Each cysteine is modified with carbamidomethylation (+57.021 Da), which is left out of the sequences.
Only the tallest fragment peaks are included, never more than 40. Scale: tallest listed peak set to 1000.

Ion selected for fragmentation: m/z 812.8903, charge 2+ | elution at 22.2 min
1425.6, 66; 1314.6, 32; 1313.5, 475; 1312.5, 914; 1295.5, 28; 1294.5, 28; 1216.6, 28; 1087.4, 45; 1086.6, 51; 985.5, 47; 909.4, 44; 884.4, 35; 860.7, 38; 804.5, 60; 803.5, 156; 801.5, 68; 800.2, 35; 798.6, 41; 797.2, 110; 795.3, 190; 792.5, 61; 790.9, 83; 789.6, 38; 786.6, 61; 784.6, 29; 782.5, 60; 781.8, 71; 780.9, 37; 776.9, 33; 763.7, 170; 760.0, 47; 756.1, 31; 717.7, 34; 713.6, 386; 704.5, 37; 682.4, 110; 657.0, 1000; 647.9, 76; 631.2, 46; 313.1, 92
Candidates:
1. AQIPETTSDYDKEK (99%)
Chemical formula: C69H109N17O28
Calculated monoisotopic mass: 1623.7628 Da
Precursor mass error: +2.0 ppm
Bond coverage: 7 of 13
Measured neutral mass: 1623.766 Da
Annotated peaks: 682.4: y(5) | 797.2: y(6) | 884.4: y(7) | 985.5: y(8) | 1086.6: y(9) | 1312.5: y(11) | 657.0: y(11)(2+) | 1425.6: y(12) | 713.6: y(12)(2+) | 313.1: b(3) | 1294.5: y(11)-18 | 1295.5: y(11)-17 | 803.5: precursor-18(2+) | 1313.5: y(11) M+1

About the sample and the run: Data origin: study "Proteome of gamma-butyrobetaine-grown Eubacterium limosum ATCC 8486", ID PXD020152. This sample is of Eubacterium limosum origin. The sample: strain: ATCC 8486; genome: CP019962.1; material: cells; treatment: gamma-butyrobetaine as growth substrate; dose: 50 mM; medium: defined anaerobic low salt medium. Digestion protease: trypsin. Run on Orbitrap Fusion. Low-resolution MS/MS; allow 0.5 m/z on fragment masses.